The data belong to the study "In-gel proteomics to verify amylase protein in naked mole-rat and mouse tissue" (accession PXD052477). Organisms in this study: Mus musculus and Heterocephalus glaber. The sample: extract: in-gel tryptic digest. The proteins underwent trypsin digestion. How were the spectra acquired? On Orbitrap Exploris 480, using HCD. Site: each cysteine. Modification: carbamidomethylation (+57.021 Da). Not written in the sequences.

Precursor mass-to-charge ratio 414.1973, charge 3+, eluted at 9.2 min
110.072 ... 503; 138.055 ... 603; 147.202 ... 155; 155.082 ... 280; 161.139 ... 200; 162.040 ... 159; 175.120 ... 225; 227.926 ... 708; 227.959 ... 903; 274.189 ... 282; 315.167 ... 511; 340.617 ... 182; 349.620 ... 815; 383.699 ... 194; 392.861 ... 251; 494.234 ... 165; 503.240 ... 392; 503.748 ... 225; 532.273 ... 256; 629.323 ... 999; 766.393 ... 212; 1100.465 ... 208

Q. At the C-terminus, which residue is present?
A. Arginine [R].

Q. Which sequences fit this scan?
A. AM(+15.99)QQHPEEVR
Match probability: 0.99

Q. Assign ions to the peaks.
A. immonium H at 110.072, b2-CH4SO at 155.082, y1 at 175.120, y2 at 274.189, y5²⁺ at 315.167, y6²⁺ at 383.699, y8-NH3²⁺ at 503.240, y4 at 532.273, y5 at 629.323, y6 at 766.393

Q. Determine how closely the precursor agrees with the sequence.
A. Expected m/z 414.1961; deviation +2.8 ppm.

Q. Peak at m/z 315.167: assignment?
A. The peak at m/z 315.167 is y5²⁺: the last 5 residues (PEEVR), charge 2+.

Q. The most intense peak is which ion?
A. m/z 629.323 is due to y5, that is, the last 5 residues (PEEVR), charge 1+.